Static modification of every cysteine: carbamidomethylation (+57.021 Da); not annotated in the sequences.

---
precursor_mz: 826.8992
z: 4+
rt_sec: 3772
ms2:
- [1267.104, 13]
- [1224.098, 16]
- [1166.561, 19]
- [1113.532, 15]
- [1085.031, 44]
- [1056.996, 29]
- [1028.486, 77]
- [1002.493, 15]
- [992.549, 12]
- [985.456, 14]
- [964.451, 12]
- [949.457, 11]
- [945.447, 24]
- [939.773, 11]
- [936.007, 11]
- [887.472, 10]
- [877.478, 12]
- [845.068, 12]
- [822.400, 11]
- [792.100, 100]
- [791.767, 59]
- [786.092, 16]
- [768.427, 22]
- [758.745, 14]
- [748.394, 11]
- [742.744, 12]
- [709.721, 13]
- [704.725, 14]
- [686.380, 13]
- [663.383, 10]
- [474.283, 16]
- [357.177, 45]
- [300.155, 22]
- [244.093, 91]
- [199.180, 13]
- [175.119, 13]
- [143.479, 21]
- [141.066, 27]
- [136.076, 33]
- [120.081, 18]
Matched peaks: nothing assigned
Peptide: unassigned
Precursor neutral mass: 3303.568 Da

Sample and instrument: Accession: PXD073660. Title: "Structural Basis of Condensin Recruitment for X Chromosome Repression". In terms of species, the sample is from Caenorhabditis elegans. Recorded for this sample: treatment: BS3 cross-linking; dose: 0.5 mM BS3; extract: in-gel trypsin digest of cross-linked bands. Protein cleavage by trypsin. The experiment used Orbitrap Ascend as its mass spectrometer.